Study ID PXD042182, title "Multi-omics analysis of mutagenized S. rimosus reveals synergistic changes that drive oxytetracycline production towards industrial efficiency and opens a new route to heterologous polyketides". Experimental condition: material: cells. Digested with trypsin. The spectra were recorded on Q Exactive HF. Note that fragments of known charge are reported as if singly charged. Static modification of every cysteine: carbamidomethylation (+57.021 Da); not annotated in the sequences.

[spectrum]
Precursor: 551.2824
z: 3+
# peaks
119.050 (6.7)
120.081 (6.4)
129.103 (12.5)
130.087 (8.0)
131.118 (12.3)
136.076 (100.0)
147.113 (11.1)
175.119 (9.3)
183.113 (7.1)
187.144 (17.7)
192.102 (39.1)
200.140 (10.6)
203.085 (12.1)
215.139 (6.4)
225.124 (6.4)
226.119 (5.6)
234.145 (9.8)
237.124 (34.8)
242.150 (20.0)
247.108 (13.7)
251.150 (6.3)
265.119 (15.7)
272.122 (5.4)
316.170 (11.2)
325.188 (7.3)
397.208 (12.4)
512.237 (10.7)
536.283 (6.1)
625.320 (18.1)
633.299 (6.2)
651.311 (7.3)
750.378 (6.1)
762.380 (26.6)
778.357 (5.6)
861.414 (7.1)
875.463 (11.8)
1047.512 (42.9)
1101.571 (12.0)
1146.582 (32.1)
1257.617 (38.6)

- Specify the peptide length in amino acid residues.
  It has 14 residues.

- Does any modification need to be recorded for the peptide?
  No, none.

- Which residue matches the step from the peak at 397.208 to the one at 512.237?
  Peak-to-peak difference 115.029; matches aspartate (D), residue mass 115.027.

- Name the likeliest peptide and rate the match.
  YTLQVGDLHLDYSK (99%)

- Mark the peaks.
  {"129.103": "y1-H2O", "130.087": "y1-NH3", "136.076": "imm(Y)", "147.113": "y1", "187.144": "int(TL-CO)", "215.139": "int(TL)", "234.145": "y2", "237.124": "a2", "242.150": "int(LQ)", "247.108": "b2-H2O", "251.150": "int(LH)", "265.119": "b2", "272.122": "int(VGD)", "397.208": "y3", "512.237": "y4", "625.320": "y5", "762.380": "y6", "875.463": "y7", "1047.512": "y9", "1146.582": "y10", "1257.617": "y11-NH3"}

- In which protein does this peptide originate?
  Glucose-6-phosphate isomerase (pgi, A0ABY3Z9F7), residues 43 to 56.

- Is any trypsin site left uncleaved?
  No missed sites.